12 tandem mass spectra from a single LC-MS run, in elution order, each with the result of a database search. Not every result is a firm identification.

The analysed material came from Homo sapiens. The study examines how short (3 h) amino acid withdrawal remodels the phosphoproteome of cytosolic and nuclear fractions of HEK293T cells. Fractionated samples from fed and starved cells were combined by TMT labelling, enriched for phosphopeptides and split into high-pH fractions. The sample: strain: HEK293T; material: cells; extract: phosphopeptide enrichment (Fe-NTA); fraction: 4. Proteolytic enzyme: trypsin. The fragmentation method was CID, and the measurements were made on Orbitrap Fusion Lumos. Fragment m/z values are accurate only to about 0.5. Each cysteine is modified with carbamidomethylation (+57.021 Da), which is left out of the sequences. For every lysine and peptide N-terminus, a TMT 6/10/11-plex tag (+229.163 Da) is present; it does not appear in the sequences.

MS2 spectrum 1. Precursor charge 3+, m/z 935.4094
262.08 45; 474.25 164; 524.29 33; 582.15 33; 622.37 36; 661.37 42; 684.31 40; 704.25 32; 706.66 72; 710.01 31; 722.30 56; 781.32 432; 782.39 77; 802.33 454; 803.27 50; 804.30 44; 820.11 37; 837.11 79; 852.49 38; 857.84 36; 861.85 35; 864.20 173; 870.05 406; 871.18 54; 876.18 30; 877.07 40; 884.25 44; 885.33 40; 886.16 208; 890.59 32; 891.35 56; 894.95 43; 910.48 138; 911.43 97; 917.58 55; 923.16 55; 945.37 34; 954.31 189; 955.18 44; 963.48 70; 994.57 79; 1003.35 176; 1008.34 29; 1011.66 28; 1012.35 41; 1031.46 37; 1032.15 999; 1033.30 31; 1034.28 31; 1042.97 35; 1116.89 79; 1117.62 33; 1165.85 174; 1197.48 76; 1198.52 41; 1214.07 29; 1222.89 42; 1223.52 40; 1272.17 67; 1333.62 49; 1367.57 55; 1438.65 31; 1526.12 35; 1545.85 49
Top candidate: SRS(ph)PT(ph)PPS(ph)SAGLGSNSAPPIPDSR
Certainty: speculative
Close rivals: SRS(ph)PT(ph)PPSS(ph)AGLGSNSAPPIPDSR [speculative]; S(ph)RS(ph)PTPPS(ph)SAGLGSNSAPPIPDSR [speculative]; S(ph)RS(ph)PTPPSS(ph)AGLGSNSAPPIPDSR [speculative]
Marked peaks, taking the likeliest candidate: y2 at 262.08 | y4 at 474.25 | y7 at 781.32 | y7 iso1 at 782.39 | y8 at 852.49 | b14^2 at 876.18 | b15-H3PO4^2 at 884.25 | y18-H2O^2 at 886.16 | y19-H3PO4^2 at 894.95 | b17-H3PO4^2 at 963.48 | b17-H2O^2 at 1003.35 | b20-H3PO4^2 at 1116.89 | b20^2 or b21-H3PO4^2 at 1165.85 | y12 at 1197.48 | y12 iso1 at 1198.52 | b22-H3PO4^2 at 1222.89 | b22^2 at 1272.17 | y14 at 1367.57 | y15 at 1438.65

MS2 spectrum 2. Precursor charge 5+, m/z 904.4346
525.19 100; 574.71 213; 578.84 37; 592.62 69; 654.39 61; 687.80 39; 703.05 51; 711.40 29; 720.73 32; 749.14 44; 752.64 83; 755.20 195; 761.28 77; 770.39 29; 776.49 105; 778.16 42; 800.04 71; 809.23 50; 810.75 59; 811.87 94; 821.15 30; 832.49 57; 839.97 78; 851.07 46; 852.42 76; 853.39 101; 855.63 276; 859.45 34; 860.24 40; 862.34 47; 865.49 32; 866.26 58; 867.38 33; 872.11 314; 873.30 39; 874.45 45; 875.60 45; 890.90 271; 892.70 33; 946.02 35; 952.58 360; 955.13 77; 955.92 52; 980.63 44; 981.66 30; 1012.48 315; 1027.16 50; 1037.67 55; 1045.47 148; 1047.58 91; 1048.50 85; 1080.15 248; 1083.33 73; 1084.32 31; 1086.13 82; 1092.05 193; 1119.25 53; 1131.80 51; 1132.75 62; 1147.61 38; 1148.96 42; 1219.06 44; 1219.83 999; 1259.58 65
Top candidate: VVAPVESHVPESN(deam)QAQGES(ph)PAANEGTTVQHPEAPQEEK picked at isotope +1
Certainty: speculative
Close rivals: VVAPVESHVPESNQAQGES(ph)PAANEGTTVQ(deam)HPEAPQEEK picked at isotope +1 [speculative]; VVAPVESHVPESNQAQGES(ph)PAAN(deam)EGTTVQHPEAPQEEK picked at isotope +1 [speculative]; VVAPVESHVPESNQ(deam)AQGES(ph)PAANEGTTVQHPEAPQEEK picked at isotope +1 [speculative]
Marked peaks, taking the likeliest candidate: b8^2 at 525.19 | b9^2 at 574.71 | y12^2 at 811.87 | y5 at 859.45 | y14^2 at 890.90 | y16^2 at 1012.48 | b18^2 at 1045.47 | y17^2 at 1047.58 | y28^3 at 1092.05 | y19^2 at 1131.80 | b9 at 1147.61

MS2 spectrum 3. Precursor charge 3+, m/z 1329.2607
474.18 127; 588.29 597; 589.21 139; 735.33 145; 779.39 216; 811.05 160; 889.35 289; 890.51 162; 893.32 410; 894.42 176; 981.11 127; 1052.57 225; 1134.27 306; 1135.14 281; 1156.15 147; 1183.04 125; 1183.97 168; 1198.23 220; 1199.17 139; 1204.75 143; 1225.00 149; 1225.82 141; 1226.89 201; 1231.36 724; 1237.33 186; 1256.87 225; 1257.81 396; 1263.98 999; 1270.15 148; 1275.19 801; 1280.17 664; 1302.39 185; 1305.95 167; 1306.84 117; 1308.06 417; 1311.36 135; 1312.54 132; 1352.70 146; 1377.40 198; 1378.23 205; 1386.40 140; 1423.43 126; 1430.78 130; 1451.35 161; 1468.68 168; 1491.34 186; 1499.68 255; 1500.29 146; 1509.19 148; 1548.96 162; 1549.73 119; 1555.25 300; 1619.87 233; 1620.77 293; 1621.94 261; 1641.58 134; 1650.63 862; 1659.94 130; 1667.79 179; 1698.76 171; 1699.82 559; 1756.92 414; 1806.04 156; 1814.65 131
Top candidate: MLPHAPGVQM(ox)QAIPEDAVHEDS(ph)GDEDGEDPDK picked at isotope +2
Certainty: fair
Close rivals: n/a
Marked peaks: b2 at 474.18 | y3 at 588.29 | y3 iso1 at 589.21 | b5 at 779.39 | y6 at 889.35 | y6 iso1 at 890.51 | y22^3 at 893.32 | b16^2 at 981.11 | y19^2 at 1183.04 | b21^2 at 1256.87 | y21^2 at 1275.19 | b24-H3PO4^2 at 1377.40 | b13 at 1619.87 | b13 iso1 at 1620.77 | b28^2 at 1641.58 | b14-NH3 at 1699.82

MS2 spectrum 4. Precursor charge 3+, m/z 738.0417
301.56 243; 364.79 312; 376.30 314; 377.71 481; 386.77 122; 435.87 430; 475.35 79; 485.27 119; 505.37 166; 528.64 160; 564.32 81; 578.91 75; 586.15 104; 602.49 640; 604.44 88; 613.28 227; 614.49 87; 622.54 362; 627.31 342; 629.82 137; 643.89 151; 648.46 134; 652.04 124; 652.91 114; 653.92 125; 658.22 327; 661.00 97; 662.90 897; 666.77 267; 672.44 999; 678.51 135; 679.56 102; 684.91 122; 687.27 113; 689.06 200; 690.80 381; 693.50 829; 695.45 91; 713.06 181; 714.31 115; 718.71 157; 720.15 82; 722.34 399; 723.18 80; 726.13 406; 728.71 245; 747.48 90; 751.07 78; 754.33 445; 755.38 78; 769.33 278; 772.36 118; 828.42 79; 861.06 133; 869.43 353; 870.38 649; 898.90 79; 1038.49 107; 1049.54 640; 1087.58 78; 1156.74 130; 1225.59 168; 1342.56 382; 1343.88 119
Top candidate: VQGLLEN(deam)GDSVTS(ph)PEK
Certainty: good
Close rivals: n/a
Marked peaks: y1 at 376.30 | y5-H3PO4^2 at 386.77 | y5^2 at 435.87 | y6^2 at 485.27 | y2 at 505.37 | y7^2 at 528.64 | b9^2 at 578.91 | y8^2 at 586.15 | y3 at 602.49 | b10-H2O^2 at 613.28 | b10^2 at 622.54 | b4 at 627.31 | b11-H2O^2 at 662.90 | y10^2 at 672.44 | b12^2 at 722.34 | y4 at 769.33 | y5-H3PO4 at 772.36 | b6 at 869.43 | y5 at 870.38 | y7-H2O at 1038.49 | b9 at 1156.74 | b10-H2O at 1225.59 | b11 at 1342.56

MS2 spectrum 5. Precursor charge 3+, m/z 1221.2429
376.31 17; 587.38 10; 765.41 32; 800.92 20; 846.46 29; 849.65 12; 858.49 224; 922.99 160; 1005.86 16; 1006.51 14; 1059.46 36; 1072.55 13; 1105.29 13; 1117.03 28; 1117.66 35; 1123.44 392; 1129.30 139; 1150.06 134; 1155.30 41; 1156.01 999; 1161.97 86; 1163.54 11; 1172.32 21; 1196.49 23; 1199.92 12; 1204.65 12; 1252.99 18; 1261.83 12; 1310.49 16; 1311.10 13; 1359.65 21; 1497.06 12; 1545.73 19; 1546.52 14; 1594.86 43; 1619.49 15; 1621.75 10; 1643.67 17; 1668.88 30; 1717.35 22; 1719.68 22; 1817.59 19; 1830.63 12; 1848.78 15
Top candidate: KVEEDLKADEPS(ph)S(ph)EES(ph)DLEIDK
Certainty: good
Close rivals: n/a
Marked peaks: b7^2 at 765.41 | b8^2 at 800.92 | y5 at 846.46 | b9^2 at 858.49 | b10^2 at 922.99 | b5 at 1059.46 | b13-H2O^2 at 1129.30 | y16-H3PO4^2 at 1196.49 | b21-H3PO4^2 at 1594.86 | y12-H3PO4 at 1719.68 | y12 at 1817.59 | y13-H3PO4 at 1848.78

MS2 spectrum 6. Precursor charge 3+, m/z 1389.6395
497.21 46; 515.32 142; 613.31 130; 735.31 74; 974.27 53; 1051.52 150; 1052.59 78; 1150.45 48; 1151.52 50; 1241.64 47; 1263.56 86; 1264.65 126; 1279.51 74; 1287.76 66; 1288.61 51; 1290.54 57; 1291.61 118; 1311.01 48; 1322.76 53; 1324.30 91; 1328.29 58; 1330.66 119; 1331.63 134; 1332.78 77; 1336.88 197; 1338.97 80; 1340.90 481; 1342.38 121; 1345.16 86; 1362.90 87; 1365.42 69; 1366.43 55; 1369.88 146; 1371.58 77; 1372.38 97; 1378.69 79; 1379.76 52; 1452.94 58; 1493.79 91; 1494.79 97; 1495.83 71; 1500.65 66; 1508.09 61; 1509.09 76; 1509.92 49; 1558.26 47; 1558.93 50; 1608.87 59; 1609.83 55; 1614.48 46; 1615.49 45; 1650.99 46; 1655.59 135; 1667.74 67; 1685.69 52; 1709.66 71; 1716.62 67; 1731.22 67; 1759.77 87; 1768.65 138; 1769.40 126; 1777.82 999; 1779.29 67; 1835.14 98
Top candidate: TS(ph)DPSAAVNHVSSTTSLGENYEDDDLVNSDEVMK picked at isotope +2
Certainty: speculative
Close rivals: T(ph)SDPSAAVNHVSSTTSLGENYEDDDLVNSDEVMK picked at isotope +2 [speculative]; TSDPSAAVNHVSSTTS(ph)LGENYEDDDLVNSDEVMK picked at isotope +2 [speculative]; T(ph)SDPSAAVN(deam)HVSSTTSLGENYEDDDLVNSDEVMK picked at isotope +1 [speculative]
Marked peaks, taking the likeliest candidate: b3-H3PO4 at 515.32 | b3 at 613.31 | y4 at 735.31 | y7 at 1051.52 | y7 iso1 at 1052.59 | y8 at 1150.45 | y9 at 1263.56 | b23-H3PO4^2 at 1287.76 | b11-H3PO4 at 1290.54 | b23^2 or y22-H2O^2 at 1336.88 | b24-H3PO4^2 at 1345.16 | b11-NH3 at 1371.58 | y10 at 1378.69 | y10 iso1 at 1379.76 | y11 at 1493.79 | y11 iso1 at 1494.79 | b26^2 at 1508.09 | b27-H3PO4^2 at 1509.09 | y12 at 1608.87 | y12 iso1 at 1609.83 | b31-H3PO4^2 at 1731.22

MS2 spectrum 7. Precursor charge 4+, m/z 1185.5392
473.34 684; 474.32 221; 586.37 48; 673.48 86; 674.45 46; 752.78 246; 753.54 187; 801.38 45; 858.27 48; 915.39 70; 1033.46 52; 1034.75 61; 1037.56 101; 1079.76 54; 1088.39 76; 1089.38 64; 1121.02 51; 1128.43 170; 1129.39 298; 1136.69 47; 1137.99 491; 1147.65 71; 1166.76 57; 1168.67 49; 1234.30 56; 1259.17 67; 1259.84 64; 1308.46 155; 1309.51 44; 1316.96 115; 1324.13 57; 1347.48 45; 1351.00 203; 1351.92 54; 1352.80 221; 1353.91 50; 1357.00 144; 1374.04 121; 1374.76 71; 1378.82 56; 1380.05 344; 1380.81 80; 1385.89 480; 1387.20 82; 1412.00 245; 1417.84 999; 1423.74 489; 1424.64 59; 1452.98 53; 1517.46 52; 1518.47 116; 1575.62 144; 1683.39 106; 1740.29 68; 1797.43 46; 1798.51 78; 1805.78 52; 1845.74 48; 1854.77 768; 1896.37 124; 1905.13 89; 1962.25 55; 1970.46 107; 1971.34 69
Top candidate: Y(ph)VESDDEKPLDDETVNEDASNENSEN(deam)DITMQSLPK
Certainty: tentative
Close rivals: Y(ph)VESDDEKPLDDETVN(deam)EDASNENSENDITMQSLPK [speculative]; Y(ph)VESDDEKPLDDETVNEDASN(deam)ENSENDITMQSLPK [speculative]; Y(ph)VESDDEKPLDDETVNEDASNEN(deam)SENDITMQSLPK [speculative]
Marked peaks, taking the likeliest candidate: y2 at 473.34 | y2 iso1 at 474.32 | y3 at 586.37 | y4 at 673.48 | y4 iso1 at 674.45 | b8^2 at 752.78 | y7 at 1033.46 | b13^2 at 1037.56 | b7-H2O at 1129.39 | b15^2 at 1137.99 | b7 at 1147.65 | b17^2 at 1259.17 | b18^2 at 1316.96 | b21^2 at 1452.98 | b22^2 at 1517.46

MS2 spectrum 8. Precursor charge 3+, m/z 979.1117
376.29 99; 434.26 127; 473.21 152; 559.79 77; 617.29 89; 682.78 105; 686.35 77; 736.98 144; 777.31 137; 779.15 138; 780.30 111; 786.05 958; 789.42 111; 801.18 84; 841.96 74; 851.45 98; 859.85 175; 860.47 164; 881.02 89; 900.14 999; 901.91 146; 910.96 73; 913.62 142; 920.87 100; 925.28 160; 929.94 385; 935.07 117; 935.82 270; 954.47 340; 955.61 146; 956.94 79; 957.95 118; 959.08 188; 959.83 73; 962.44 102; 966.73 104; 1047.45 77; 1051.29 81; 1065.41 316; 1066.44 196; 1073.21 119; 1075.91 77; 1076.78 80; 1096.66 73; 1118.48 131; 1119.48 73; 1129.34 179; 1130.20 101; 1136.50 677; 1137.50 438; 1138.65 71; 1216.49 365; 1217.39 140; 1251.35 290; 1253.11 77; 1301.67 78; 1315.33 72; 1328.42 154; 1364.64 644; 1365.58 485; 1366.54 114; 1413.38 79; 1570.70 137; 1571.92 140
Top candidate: VTTEEFEAPMPSAVSGDDS(ph)QLTASR picked at isotope +1
Certainty: good
Close rivals: n/a
Marked peaks: y4 at 434.26 | y11-H3PO4^2 at 559.79 | y15-H3PO4^2 or y14^2 at 736.98 | y15^2 at 786.05 | b5 at 789.42 | b14^2 at 859.85 | y17^2 at 900.14 | y18^2 at 935.82 | b7 at 1065.41 | b7 iso1 at 1066.44 | y20^2 at 1073.21 | y11-H3PO4 or b8-H2O at 1118.48 | y10 at 1129.34 | y10 iso1 at 1130.20 | b8 at 1136.50 | b8 iso1 at 1137.50 | y11 at 1216.49 | y11 iso1 at 1217.39 | b21^2 at 1251.35 | b22^2 at 1301.67 | y12 at 1315.33 | b10 at 1364.64 | b10 iso1 at 1365.58 | y15 at 1570.70

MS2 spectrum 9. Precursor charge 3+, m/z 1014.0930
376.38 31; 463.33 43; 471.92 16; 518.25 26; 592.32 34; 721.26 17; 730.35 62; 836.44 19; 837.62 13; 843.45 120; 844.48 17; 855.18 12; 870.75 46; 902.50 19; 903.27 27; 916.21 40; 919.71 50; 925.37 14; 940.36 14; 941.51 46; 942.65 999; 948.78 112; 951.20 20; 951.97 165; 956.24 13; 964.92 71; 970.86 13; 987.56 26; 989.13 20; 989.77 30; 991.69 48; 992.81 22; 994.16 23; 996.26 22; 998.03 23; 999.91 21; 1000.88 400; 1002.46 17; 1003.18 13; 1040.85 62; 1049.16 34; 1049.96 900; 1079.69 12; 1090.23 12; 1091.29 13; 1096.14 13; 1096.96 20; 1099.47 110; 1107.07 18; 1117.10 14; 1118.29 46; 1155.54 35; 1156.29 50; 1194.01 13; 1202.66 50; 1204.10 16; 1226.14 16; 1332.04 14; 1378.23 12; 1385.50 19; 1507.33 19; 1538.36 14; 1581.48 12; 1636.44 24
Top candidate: LNSSVLVPYGAES(ph)S(ph)EDS(ph)DEESK
Certainty: good
Close rivals: n/a
Marked peaks: y1 at 376.38 | y2 at 463.33 | y3 at 592.32 | b6 at 843.45 | b6 iso1 at 844.48 | y13-H3PO4^2 at 870.75 | y13^2 at 919.71 | b7 at 942.65 | y14-H3PO4^2 at 951.97 | y15-H3PO4^2 or y14^2 at 1000.88 | y15-H2O^2 at 1040.85 | y15^2 at 1049.96 | y16^2 at 1099.47 | y7 at 1118.29 | b9 at 1202.66

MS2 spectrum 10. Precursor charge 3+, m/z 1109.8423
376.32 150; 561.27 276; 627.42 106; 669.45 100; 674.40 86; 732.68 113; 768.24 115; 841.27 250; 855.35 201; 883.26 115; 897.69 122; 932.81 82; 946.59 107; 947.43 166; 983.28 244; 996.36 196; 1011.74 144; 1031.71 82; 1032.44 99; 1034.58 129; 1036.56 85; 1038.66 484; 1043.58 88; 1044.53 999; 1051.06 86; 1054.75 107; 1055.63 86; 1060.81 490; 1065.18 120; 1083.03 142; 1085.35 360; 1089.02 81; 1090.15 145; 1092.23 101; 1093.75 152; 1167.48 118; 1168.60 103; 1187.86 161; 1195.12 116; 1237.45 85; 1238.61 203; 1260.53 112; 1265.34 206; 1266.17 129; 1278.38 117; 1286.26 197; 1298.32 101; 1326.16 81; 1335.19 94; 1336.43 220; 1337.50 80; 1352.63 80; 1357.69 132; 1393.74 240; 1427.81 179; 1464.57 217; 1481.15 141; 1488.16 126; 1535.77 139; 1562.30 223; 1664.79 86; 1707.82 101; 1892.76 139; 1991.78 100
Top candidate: GLQVDLQS(ph)DGAAAEDIVAS(ph)EQS(ph)LGQK
Certainty: good
Close rivals: n/a
Marked peaks: y1 at 376.32 | y3 at 561.27 | b4 at 627.42 | y4 at 674.40 | b13^2 at 768.24 | y5 at 841.27 | b6 at 855.35 | y14-H3PO4^2 at 883.26 | b16-H3PO4^2 at 897.69 | y14^2 at 932.81 | b17-H3PO4^2 or b16^2 at 947.43 | b17^2 at 996.36 | y17^2 or b18^2 at 1031.71 | b9-H3PO4 or y8-H3PO4 at 1167.48 | y20-H3PO4^2 at 1187.86 | b21-H3PO4^2 at 1195.12 | a9 or y20^2 at 1237.45 | y9-H3PO4 at 1238.61 | y8 or b9 at 1265.34 | b22-H3PO4^2 at 1278.38 | b23-H3PO4^2 at 1335.19 | y9 at 1336.43 | b25-H3PO4^2 at 1427.81 | b12 or y24^2 at 1464.57 | b13 at 1535.77 | b14 at 1664.79 | b16 at 1892.76 | b17 at 1991.78

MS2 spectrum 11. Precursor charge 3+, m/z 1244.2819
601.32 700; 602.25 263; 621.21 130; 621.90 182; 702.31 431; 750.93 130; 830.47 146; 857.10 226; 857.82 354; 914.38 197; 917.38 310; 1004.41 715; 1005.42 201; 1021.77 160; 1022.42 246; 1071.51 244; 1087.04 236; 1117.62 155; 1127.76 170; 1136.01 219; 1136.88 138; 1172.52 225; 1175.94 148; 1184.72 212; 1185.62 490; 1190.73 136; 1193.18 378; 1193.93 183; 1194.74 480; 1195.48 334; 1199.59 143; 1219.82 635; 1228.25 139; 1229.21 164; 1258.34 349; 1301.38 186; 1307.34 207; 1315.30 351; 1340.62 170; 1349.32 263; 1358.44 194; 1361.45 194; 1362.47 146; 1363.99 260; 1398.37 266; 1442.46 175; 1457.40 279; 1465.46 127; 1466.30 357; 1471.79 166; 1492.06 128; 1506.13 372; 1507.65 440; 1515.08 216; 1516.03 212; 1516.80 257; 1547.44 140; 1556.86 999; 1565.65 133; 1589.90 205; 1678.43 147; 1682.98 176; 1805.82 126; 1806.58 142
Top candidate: IEKLS(ph)DDEEVDITDEVDELSSQTPQK picked at isotope +1
Certainty: good
Close rivals: IEKLSDDEEVDIT(ph)DEVDELSSQTPQK picked at isotope +1 [speculative]
Marked peaks, taking the likeliest candidate: y3 at 601.32 | y3 iso1 at 602.25 | b7-H3PO4^2 at 621.21 | y4 at 702.31 | y5 at 830.47 | b11-H3PO4^2 at 857.82 | y6 at 917.38 | y7 at 1004.41 | y7 iso1 at 1005.42 | b14^2 at 1071.51 | y24^3 or b15-H3PO4^2 at 1087.04 | y8 at 1117.62 | b16-H3PO4^2 or b15^2 at 1136.01 | b16-H2O^2 at 1175.94 | b18-H3PO4^2 at 1258.34 | b18^2 at 1307.34 | b20-H3PO4^2 at 1358.44 | y10 at 1361.45 | y10 iso1 at 1362.47 | b19^2 at 1363.99 | b22^2 at 1515.08 | b23^2 at 1565.65 | y12 at 1589.90 | y14 at 1805.82

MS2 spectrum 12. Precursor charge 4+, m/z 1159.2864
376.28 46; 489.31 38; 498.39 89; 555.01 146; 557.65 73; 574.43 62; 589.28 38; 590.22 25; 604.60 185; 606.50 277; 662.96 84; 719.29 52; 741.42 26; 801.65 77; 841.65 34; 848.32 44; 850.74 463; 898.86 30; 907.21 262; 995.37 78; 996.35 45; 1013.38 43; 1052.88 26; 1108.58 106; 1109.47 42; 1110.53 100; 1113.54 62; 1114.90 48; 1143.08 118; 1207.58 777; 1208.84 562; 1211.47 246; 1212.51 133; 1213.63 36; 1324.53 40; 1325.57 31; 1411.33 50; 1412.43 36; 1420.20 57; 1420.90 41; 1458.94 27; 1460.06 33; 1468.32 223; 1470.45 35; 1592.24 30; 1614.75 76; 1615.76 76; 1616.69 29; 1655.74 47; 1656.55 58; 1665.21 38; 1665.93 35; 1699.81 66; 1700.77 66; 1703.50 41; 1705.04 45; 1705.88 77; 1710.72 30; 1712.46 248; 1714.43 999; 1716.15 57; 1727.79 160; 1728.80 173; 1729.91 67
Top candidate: SESGEEM(ox)LVPFQDTPVEVEQN(deam)TELPDYLPEDES(ph)PTK
Certainty: tentative
Close rivals: SESGEEM(ox)LVPFQDTPVEVEQNTELPDYLPEDES(ph)PTK picked at isotope +1 [speculative]; SESGEEM(ox)LVPFQDTPVEVEQ(deam)NTELPDYLPEDES(ph)PTK [speculative]
Marked peaks, taking the likeliest candidate: y1 at 376.28 | b7^2 at 498.39 | b8^2 at 555.01 | y3 at 574.43 | b9^2 at 604.60 | y8^2 at 606.50 | y9^2 at 662.96 | b5 at 719.29 | y4 at 741.42 | b6 at 848.32 | y12^2 at 850.74 | y13^2 at 907.21 | b7 at 995.37 | b7 iso1 at 996.35 | b8 at 1108.58 | b8 iso1 at 1109.47 | b18^2 at 1110.53 | y8-H3PO4 at 1113.54 | b9 at 1207.58 | y19-H3PO4^2 at 1208.84 | y8 at 1211.47 | y8 iso1 at 1212.51 | y9 at 1324.53 | y9 iso1 at 1325.57 | y22^2 at 1420.20 | b24^2 at 1468.32 | y25^2 at 1592.24 | b27^2 at 1655.74 | y27-H3PO4^2 at 1665.21 | y12 at 1699.81 | y12 iso1 at 1700.77 | b28^2 at 1712.46 | y27^2 at 1714.43